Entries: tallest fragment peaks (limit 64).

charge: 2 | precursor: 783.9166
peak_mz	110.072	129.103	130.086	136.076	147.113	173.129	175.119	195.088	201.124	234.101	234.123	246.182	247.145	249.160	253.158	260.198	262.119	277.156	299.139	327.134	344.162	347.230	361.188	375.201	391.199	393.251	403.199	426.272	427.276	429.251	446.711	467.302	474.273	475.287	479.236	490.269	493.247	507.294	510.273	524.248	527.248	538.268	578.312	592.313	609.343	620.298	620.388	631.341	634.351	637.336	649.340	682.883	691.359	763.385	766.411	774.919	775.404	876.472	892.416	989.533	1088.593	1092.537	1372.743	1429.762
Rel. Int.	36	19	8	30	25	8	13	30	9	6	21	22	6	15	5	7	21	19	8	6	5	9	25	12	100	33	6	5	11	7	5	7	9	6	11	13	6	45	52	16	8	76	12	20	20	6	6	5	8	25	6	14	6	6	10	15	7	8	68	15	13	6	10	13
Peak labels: 147.113 y1 +K, 260.198 y2 +L, 347.230 y3 +S, 475.287 y4 +Q, 691.359 y6 +SE, 989.533 y9 +ANL, 1088.593 y10 +V, 1372.743 y14, 1429.762 y15 +G, 195.088 b2 +HG, 479.236 b6, 578.312 b7 +V, 649.340 b8 +A, 763.385 b9 +N, 876.472 b10 +L, 1092.537 b12 +SE, 129.103 y1-H2O, 130.086 y1-NH3, 234.101 b3-H2O, 631.341 b8-H2O, 538.268 b12-NH3^2, 774.919 parent-H2O^2, 775.404 parent-NH3^2, 110.072 Imm-H
Peptide candidates:
1) HGGGGIVANLSEQSLK | 0.99
Mods: none
Formula: C66H111N21O23
Theoretical neutral mass: 1565.8162 Da
Precursor mass error: +1.6 ppm
Backbone bonds with an ion: 11 of 15
Protein match: Protein phosphatase 1 regulatory subunit 7 (Ppp1r7, Q3UM45)
Residues the ladder does not order: G3-I6, S11-E12

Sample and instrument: Species: Mus musculus. Enzyme: trypsin. Peptides were fragmented with HCD and the spectra were recorded on Q Exactive Plus.